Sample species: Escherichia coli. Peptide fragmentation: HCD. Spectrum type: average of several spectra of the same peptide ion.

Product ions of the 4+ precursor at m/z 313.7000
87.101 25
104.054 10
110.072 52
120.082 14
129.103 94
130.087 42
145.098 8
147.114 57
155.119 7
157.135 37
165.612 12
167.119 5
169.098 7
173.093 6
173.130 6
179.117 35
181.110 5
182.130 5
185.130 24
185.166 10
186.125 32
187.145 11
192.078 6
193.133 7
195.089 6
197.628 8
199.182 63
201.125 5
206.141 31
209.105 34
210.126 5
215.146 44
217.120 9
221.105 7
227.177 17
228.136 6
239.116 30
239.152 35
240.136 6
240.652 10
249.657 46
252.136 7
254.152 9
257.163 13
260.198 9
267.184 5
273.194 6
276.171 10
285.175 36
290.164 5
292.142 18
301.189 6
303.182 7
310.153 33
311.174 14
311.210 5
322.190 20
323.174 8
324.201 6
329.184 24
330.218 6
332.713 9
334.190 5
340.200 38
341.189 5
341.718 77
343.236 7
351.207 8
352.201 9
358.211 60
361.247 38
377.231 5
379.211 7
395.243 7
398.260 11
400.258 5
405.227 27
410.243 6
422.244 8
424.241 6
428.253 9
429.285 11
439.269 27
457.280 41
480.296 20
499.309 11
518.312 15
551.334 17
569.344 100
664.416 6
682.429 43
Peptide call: GKATVILAHTIK
P(correct): 0.99
Other possibilities: none found
Share of listed intensity explained: 74%; Backbone bonds with an ion: 10 of 11; Source protein: Pyruvate dehydrogenase E1 component (aceE, P0AFG8); Position in protein: 382-393; Order not fixed by the main ion series: G1-K2
Fragment ions: 147.114 -> y1 +K; 260.198 -> y2 +I; 361.247 -> y3 +T; 249.657 -> y4 2+ +H; 569.344 -> y5 +A; 285.175 -> y5 2+; 682.429 -> y6 +L; 341.718 -> y6 2+; 398.260 -> y7 2+ +I; 186.125 -> b2 +GK; 257.163 -> b3 +A; 358.211 -> b4 +T; 457.280 -> b5 +V; 129.103 -> y1-H2O; 130.087 -> y1-NH3; 343.236 -> y3-H2O; 480.296 -> y4-H2O; 240.652 -> y4-H2O 2+; 551.334 -> y5-H2O; 276.171 -> y5-H2O 2+; 664.416 -> y6-H2O; 332.713 -> y6-H2O 2+; 169.098 -> b2-NH3; 239.152 -> b3-H2O; 240.136 -> b3-NH3; 120.082 -> b3-H2O 2+; 340.200 -> b4-H2O; 439.269 -> b5-H2O; 330.218 -> a4; 429.285 -> a5; 145.098 -> int(AT-CO); 157.135 -> int(LA-CO); 173.093 -> int(AT); 173.130 -> int(TV-CO); 181.110 -> int(AH-CO); 185.130 -> int(LA); 199.182 -> int(IL-CO); 201.125 -> int(TV); 209.105 -> int(AH); 221.105 -> int(HT-H2O); 227.177 -> int(IL); 239.116 -> int(HT); 292.142 -> int(AHT-H2O); 301.189 -> int(KAT); 310.153 -> int(AHT); 322.190 -> int(LAH); 334.190 -> int(HTI-H2O); 352.201 -> int(HTI); 400.258 -> int(KATV); 110.072 -> imm H